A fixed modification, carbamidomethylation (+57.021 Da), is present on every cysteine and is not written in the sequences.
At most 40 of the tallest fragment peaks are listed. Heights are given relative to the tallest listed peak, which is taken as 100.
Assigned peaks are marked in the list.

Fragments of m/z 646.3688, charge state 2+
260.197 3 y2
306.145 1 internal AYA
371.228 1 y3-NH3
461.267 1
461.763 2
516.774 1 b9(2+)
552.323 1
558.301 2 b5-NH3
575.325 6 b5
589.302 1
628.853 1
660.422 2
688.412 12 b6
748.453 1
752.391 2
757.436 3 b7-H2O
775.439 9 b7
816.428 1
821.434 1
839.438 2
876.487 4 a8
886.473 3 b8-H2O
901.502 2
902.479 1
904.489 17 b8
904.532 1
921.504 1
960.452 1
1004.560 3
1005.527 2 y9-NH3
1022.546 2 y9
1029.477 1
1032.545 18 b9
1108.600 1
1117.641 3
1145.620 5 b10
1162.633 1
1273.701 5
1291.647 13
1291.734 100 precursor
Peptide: LRAYALSEQLK
Conf.: 99%
PTMs: none
Molecular formula: C58H98N16O17
Monoisotopic mass: 1290.7296 Da
Intensity explained: 79%
Backbone bonds with an ion: 7 of 10
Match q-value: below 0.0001
Order taken from the database: L1-R2, A3-A5

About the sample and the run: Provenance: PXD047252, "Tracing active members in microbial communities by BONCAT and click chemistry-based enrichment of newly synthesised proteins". The study covers Saccharomyces cerevisiae and Escherichia coli str. K-12 substr. W3110. Digestion: trypsin. Note that the instrument was Bruker Daltonics timsTOF series.